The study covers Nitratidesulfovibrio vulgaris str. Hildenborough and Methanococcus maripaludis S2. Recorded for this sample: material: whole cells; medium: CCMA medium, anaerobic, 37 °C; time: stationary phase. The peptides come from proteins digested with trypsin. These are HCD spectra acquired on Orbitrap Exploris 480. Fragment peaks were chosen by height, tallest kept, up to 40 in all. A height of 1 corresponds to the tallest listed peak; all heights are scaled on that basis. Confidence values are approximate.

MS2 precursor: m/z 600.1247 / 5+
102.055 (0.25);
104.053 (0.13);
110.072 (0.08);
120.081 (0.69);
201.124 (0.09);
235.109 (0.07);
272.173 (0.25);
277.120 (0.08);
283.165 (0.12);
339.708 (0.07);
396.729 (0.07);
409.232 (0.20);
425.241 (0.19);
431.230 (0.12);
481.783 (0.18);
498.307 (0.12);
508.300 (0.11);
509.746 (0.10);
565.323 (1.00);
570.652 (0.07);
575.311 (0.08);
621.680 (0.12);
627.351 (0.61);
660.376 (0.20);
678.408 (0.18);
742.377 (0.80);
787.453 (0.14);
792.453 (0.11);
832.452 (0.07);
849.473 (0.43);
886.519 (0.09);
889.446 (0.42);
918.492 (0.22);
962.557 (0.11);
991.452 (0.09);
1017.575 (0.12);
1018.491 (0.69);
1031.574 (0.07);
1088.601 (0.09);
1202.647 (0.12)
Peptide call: LREVEDFEVGLLRAEFMLGNIGVHPR [confident]
Elemental formula: C134H214N38O38S
Intensity explained: 84%
Protein: Phosphoenolpyruvate synthase (DVU_1833, Q72B07)
Organism: Nitratidesulfovibrio vulgaris
Marked peaks:
272.17	y2
409.23	y3
508.30	y4
565.32	y5
283.17	y5 2+
678.41	y6
339.71	y6 2+
792.45	y7
396.73	y7 2+
849.47	y8
425.24	y8 2+
962.56	y9
481.78	y9 2+
570.65	y15 3+
660.38	y18 3+
498.31	b4
627.35	b5
742.38	b6
889.45	b7
1018.49	b8
509.75	b8 2+
832.45	y8-NH3
277.12	int(FE)
102.06	immonium E
104.05	immonium M
110.07	immonium H
120.08	immonium F